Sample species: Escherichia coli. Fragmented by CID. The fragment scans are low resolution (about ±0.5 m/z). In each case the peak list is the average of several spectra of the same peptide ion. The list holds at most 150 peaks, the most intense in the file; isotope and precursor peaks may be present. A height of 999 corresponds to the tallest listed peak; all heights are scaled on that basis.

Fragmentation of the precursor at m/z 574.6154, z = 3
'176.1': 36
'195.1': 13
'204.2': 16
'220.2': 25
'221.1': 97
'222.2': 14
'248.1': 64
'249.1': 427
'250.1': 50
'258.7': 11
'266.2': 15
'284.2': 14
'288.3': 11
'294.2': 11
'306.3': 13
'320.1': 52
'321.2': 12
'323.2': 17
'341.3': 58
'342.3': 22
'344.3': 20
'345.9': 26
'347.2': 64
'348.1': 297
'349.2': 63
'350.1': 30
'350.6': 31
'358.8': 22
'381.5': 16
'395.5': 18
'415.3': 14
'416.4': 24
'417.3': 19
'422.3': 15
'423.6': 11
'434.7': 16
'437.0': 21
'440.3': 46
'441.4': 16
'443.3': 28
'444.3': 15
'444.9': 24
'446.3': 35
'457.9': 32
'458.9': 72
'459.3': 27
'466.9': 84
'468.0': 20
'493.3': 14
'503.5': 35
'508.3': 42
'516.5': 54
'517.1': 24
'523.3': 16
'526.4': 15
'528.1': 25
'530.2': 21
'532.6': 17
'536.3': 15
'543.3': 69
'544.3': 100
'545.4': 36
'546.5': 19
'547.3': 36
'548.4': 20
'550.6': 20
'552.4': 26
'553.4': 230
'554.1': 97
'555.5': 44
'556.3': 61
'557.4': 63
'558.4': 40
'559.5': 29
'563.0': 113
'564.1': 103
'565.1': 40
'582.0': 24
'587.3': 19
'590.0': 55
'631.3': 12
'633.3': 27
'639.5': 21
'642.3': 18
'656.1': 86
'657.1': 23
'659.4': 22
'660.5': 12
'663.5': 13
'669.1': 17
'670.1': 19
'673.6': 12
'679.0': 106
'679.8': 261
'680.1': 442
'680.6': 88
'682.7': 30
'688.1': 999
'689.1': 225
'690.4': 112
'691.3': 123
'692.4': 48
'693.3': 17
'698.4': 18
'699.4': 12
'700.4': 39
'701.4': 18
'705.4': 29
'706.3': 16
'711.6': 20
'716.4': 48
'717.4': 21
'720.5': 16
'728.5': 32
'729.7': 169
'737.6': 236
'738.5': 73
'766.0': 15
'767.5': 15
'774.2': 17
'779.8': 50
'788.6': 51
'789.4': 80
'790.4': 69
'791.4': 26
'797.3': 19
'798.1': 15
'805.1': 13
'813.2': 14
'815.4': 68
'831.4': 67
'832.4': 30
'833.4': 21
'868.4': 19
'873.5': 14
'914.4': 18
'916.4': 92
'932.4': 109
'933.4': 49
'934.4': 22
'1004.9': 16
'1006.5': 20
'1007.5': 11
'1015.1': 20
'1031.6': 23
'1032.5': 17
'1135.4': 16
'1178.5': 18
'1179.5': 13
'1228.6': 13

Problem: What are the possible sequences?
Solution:
#1 Q(-17.03)HVPVFVTDEM(+15.99)VGHK: very high

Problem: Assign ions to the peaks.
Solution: 221.1 a2, 249.1 b2, 341.3 y3, 348.1 b3, 440.3 y4, 441.4 y4 isotope, 446.3 b8²⁺, 466.9 y8²⁺, 544.3 b5, 545.4 b5 isotope, 639.5 y11²⁺, 679.0 y12-H2O²⁺, 688.1 y12²⁺, 691.3 b6 or b12²⁺, 716.4 y6, 717.4 y6 isotope, 737.6 y13²⁺, 831.4 y7, 832.4 y7 isotope, 932.4 y8, 933.4 y8 isotope, 1006.5 b9, 1007.5 b9 isotope, 1031.6 y9, 1032.5 y9 isotope